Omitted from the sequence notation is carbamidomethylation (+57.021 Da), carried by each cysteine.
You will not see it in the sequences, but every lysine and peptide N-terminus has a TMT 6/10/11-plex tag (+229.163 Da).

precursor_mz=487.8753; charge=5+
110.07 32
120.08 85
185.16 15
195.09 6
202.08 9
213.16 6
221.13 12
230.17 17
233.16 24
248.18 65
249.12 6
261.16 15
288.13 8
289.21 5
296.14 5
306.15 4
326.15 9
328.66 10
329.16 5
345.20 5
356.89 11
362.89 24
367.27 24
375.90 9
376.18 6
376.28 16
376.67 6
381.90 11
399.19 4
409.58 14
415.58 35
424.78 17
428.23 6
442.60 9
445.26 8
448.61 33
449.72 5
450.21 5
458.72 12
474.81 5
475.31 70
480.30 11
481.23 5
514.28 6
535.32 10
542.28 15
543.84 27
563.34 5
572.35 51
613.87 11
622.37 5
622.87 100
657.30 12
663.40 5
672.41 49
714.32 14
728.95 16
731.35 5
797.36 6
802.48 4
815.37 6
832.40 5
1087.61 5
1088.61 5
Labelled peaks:
622.87	y7(2+)
120.08	imm. F
475.31	y4(2+)
572.35	y6(2+)
672.41	y8(2+)
415.58	y7(3+)
448.61	y8(3+)
110.07	imm. H
543.84	y5(2+)
367.27	y2(2+)
362.89	y5(3+)
233.16	internal FL-CO
424.78	y3(2+)
230.17	cleaved tag
376.28	y1
728.95	y9(2+)
542.28	b3-NH3
185.16	internal LV-CO
261.16	internal FL
714.32	b5-NH3
221.13	internal TF-CO
657.30	b4-NH3
381.90	y6(3+)
613.87	y7-H2O(2+)
535.32	y10(3+)
445.26	b2
815.37	b6-NH3
428.23	b2-NH3
249.12	internal TF
195.09	internal GH
213.16	internal LV
663.40	y8-H2O(2+)
832.40	b6
731.35	b5
563.34	y6-H2O(2+)
296.14	internal TGH
802.48	y10(2+)
Peptide: QSNDGTFLVTGHTDKK (high)
Mass error: -1.0 ppm
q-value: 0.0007
Residues whose order the peaks leave open: Q1-S2, N3-G5

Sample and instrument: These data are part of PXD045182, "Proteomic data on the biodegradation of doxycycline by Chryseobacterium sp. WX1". The material is from Chryseobacterium sp. P567. Sample details: strain: WX1; material: cells; time: 24 h; medium: doxycycline degradation medium. Protein digestion was performed with trypsin. Setup: Orbitrap Exploris 480, HCD.